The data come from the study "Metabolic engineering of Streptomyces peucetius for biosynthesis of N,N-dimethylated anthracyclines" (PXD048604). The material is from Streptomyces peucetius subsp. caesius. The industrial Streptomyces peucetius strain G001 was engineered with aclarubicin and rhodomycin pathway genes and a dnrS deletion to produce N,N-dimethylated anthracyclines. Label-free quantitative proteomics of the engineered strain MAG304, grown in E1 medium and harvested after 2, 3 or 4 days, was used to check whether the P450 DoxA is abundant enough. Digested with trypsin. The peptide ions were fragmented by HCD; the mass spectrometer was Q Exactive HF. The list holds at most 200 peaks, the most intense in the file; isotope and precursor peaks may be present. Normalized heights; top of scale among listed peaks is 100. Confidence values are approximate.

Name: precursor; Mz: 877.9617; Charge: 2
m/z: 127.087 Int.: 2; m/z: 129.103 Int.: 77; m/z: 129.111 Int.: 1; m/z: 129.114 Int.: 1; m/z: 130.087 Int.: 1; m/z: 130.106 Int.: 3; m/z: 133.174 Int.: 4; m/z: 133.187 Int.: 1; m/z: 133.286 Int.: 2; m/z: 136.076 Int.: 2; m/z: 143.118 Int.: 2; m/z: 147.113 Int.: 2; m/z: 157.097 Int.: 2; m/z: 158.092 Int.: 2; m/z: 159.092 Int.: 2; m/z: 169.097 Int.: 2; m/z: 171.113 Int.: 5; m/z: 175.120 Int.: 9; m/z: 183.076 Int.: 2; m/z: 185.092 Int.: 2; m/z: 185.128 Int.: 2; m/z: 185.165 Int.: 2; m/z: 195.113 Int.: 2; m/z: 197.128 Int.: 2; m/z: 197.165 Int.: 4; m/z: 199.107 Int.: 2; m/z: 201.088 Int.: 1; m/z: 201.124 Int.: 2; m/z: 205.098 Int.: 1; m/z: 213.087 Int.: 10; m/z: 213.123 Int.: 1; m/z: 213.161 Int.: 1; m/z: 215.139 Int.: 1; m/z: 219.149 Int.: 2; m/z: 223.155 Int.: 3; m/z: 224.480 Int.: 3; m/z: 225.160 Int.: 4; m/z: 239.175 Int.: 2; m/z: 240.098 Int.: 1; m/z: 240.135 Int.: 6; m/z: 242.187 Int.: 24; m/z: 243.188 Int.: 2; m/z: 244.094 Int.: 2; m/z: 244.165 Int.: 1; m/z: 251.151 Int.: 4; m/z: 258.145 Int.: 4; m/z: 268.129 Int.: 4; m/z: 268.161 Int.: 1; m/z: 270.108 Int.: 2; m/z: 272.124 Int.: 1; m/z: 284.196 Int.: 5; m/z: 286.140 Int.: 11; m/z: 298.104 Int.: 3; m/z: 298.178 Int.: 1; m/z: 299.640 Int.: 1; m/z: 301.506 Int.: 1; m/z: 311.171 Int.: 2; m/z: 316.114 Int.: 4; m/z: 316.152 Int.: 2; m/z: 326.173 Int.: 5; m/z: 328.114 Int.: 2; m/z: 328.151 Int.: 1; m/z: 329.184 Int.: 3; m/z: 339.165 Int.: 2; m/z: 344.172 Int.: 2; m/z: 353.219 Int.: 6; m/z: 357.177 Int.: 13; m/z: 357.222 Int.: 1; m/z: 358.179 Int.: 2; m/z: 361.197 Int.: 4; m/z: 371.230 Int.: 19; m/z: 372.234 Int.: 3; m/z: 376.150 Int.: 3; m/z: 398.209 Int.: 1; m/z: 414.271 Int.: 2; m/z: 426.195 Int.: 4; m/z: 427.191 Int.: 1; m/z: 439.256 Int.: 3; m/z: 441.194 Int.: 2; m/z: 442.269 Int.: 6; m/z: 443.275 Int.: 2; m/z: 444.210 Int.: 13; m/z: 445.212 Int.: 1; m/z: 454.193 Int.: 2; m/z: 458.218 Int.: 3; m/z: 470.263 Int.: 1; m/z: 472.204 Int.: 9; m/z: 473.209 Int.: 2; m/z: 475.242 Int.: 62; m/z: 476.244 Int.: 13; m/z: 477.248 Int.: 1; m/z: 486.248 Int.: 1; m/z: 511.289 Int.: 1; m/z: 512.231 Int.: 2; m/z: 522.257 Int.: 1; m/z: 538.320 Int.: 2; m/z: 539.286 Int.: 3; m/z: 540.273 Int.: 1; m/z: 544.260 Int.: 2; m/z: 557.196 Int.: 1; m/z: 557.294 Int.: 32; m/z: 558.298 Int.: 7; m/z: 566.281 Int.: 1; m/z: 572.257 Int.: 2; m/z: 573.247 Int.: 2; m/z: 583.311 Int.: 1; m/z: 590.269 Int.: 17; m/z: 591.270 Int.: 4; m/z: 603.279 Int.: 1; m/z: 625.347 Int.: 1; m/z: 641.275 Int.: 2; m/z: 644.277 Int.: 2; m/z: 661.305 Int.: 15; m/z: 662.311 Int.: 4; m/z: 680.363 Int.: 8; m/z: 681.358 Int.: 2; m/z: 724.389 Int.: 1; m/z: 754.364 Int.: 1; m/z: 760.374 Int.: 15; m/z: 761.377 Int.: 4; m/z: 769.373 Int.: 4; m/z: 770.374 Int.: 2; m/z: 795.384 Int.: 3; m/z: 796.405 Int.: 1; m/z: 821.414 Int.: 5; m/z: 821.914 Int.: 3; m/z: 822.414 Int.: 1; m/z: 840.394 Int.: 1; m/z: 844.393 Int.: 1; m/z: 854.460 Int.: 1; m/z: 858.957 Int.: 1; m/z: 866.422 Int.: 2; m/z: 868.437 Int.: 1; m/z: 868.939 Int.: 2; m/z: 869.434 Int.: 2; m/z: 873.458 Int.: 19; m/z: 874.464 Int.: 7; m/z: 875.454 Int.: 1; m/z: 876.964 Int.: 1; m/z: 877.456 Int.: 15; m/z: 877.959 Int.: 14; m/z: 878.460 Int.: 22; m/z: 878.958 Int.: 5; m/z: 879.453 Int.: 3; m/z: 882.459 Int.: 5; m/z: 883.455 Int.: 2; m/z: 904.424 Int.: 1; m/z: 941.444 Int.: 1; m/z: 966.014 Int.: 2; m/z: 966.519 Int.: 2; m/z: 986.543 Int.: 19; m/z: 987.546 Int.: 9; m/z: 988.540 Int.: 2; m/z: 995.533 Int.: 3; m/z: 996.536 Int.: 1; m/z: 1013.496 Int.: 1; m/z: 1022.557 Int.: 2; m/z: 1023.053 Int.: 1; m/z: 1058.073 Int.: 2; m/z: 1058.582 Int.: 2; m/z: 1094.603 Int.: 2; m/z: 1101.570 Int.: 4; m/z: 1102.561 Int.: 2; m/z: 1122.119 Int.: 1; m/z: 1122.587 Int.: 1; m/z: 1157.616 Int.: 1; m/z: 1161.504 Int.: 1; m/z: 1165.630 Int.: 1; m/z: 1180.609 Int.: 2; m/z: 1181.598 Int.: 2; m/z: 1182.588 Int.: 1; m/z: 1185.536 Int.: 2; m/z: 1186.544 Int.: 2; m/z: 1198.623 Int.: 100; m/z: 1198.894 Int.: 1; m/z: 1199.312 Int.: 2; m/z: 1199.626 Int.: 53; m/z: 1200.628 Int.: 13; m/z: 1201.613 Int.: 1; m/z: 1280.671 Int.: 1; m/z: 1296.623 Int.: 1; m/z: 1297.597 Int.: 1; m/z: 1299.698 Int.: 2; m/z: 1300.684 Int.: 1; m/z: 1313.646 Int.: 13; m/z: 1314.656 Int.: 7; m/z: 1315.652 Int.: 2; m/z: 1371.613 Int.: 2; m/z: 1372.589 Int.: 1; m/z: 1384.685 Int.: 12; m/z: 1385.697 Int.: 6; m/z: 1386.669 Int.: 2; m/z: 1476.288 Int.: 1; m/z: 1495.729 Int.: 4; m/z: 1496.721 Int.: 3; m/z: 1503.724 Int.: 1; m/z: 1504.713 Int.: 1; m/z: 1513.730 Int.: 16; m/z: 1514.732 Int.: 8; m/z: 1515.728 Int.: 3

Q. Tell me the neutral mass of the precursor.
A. 1753.909 Da, calculated as (m/z − 1.00728) × 2.

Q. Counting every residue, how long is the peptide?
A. 15 residues long.

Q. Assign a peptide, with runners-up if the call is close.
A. LKEADPDIIVAN(+0.98)NWR
Match confidence: confident, 99%

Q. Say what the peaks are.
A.
129.114: Imm-R
143.118: internal-VA-CO
158.092: y1-NH3
159.092: Imm-W
171.113: internal-VA
175.120: y1
183.076: internal-EA-H2O
185.092: internal-DP-CO
185.165: internal-IV-CO
201.088: internal-EA
213.087: internal-DP
213.161: internal-IV
225.160: b2-NH3
240.135: internal-KE-H2O
242.187: b2
243.188: b2 M+1
258.145: internal-KE
284.196: internal-IVA
286.140: internal-VAN(+0.98)
298.104: internal-EAD-H2O
311.171: internal-KEA-H2O
316.114: internal-EAD
326.173: internal-PDI
328.114: internal-DPD
329.184: internal-KEA
344.172: y2-NH3
353.219: b3-H2O
361.197: y2
371.230: b3
372.234: b3 M+1
414.271: a4
439.256: internal-PDII
442.269: b4
443.275: b4 M+1
444.210: internal-KEAD
445.212: internal-KEAD M+1
458.218: y3-NH3
475.242: y3
476.244: y3 M+1
477.248: y3 M+2
538.320: internal-PDIIV
539.286: b5-H2O
557.294: b5
558.298: b5 M+1
572.257: y4-H2O
573.247: y4-NH3
590.269: y4
591.270: y4 M+1
644.277: y5-NH3
661.305: y5
662.311: y5 M+1
760.374: y6
761.377: y6 M+1
769.373: b7
770.374: b7 M+1
821.414: y14^2
821.914: y14^2 M+1
822.414: y14^2 M+2
854.460: a8
873.458: y7
874.464: y7 M+1
877.959: parent^2
878.460: parent^2 M+1
878.958: parent^2 M+2
879.453: parent^2 M+3
882.459: b8
883.455: b8 M+1
986.543: y8
987.546: y8 M+1
995.533: b9
996.536: b9 M+1
1094.603: b10
1101.570: y9
1180.609: y10-H2O
1181.598: y10-NH3
1198.623: y10
1199.626: y10 M+1
1200.628: y10 M+2
1280.671: b12
1296.623: y11-NH3
1313.646: y11
1314.656: y11 M+1
1315.652: y11 M+2
1384.685: y12
1385.697: y12 M+1
1495.729: y13-H2O
1496.721: y13-H2O M+1
1513.730: y13
1514.732: y13 M+1
1515.728: y13 M+2

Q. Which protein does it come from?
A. Methionyl-tRNA formyltransferase (OGH68_30800, A0ABY6IEU9), residues 73 to 87.

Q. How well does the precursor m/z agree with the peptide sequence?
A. m/z (calc) = 877.9572; error = +5.1 ppm.

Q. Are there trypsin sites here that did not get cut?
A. Total missed: 1 (after K2).